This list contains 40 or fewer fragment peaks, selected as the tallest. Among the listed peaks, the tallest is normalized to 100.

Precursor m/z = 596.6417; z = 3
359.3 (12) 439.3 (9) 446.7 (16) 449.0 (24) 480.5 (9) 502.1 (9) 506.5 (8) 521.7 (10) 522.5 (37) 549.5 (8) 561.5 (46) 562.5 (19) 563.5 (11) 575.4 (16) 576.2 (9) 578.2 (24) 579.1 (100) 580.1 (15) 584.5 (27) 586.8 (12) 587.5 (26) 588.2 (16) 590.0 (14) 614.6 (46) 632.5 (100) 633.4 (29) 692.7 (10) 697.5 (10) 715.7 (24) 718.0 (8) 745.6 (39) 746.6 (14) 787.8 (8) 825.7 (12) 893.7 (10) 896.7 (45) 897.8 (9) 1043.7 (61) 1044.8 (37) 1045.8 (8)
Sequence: DPILGVTEAFLADSDPK
Conf.: high
PTMs: none | Bond coverage: 7 of 16 | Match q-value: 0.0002 | Stretches of unproven order: D1-L4, G5-E8, D13-S14, D15-K17
Marked peaks:
  359.3 y3
  439.3 b4
  449.0 b9++
  522.5 b10++
  561.5 y5
  562.5 y5 13C
  579.1 b11++
  614.6 b12++
  632.5 y6
  633.4 y6 13C
  715.7 b14++
  745.6 y7
  746.6 y7 13C
  825.7 b8
  896.7 b9
  897.8 b9 13C
  1043.7 b10
  1044.8 b10 13C

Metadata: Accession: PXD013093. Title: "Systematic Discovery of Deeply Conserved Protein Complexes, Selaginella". Species sampled: Selaginella moellendorffii. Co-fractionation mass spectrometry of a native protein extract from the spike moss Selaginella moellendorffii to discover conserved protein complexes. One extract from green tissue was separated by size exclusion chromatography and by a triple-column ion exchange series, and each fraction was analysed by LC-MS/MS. The sample: run type: fraction series; material: green tissue; extract: native protein extract, size exclusion chromatography; fraction: SEC fraction 23. Digested with trypsin. Data were collected on Orbitrap Fusion Lumos. Fragment tolerance: 0.5 m/z.